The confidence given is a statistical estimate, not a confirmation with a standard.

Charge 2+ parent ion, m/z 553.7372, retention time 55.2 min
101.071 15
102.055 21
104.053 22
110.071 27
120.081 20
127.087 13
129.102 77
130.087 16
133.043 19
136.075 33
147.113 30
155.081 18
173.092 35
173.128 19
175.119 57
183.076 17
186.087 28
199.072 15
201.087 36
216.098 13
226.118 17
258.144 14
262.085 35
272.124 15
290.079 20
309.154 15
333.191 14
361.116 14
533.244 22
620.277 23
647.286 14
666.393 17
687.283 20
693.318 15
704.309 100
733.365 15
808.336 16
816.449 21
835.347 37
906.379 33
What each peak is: 175.119 y1; 533.244 y4; 647.286 y5; 704.309 y6; 835.347 y7; 906.379 y8; 201.087 b2; 272.124 b3; 687.283 y6-NH3; 183.076 b2-H2O; 102.055 a1; 173.092 a2; 104.053 imm(M)
Peptide: EAAMGNGWDR
Estimated confidence: 0.99
Other candidates: nothing close
Chemical formula: C45H67N15O16S | Explained intensity: 43% | Backbone bonds with an ion: 6 of 9 | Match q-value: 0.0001 | Order taken from the database: E1-A2, G7-D9

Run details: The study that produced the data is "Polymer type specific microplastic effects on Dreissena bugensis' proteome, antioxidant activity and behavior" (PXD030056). Sample species: Dreissena rostriformis bugensis. Sample conditions: material: digestive gland. Enzyme: trypsin. Instrument = Q Exactive HF-X.